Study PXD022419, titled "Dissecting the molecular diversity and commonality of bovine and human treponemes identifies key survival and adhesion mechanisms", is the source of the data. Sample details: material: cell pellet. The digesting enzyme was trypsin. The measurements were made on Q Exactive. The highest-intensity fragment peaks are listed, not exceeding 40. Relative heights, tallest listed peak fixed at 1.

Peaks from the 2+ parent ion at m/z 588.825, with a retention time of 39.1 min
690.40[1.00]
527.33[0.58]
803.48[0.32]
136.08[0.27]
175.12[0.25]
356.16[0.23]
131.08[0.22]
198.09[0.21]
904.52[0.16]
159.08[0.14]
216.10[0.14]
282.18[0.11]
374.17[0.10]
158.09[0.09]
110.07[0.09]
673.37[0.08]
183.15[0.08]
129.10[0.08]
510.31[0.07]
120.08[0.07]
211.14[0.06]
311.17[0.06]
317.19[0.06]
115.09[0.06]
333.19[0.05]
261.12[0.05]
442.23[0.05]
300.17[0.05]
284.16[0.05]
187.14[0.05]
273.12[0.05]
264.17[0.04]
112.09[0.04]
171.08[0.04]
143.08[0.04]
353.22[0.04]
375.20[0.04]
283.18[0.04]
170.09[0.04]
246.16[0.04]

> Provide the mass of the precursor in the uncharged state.
It comes to 1175.635 Da, via (m/z − 1.00728) × 2.

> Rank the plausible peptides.
SANTIYPIAAR
Confidence: very strong
Also possible: none

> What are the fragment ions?
y6 = 690.40 | y5 = 527.33 | y7 = 803.48 | immonium Y = 136.08 | y1 = 175.12 | b4-H2O = 356.16 | a2 = 131.08 | int(NT-H2O) = 198.09 | y8 = 904.52 | b2 = 159.08 | int(NT) = 216.10 | int(PIA) = 282.18 | b4 = 374.17 | y1-NH3 = 158.09 | y6-NH3 = 673.37 | int(PI-CO) = 183.15 | y5-NH3 = 510.31 | int(PI) = 211.14 | y3 = 317.19 | int(AA-CO) = 115.09 | int(YP) = 261.12 | y3-NH3 = 300.17 | b3 = 273.12 | y5++ = 264.17 | immonium R-NH3 = 112.09 | int(AA) = 143.08 | int(PIAA) = 353.22 | y2 = 246.16

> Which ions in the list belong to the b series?
b2, b3 and b4.

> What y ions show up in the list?
y1, y2, y3, y5, y6, y7 and y8.

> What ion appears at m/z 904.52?
It is y8 at m/z 904.52: the last 8 residues (TIYPIAAR), charge 1+.

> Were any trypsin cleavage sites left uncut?
Zero missed sites.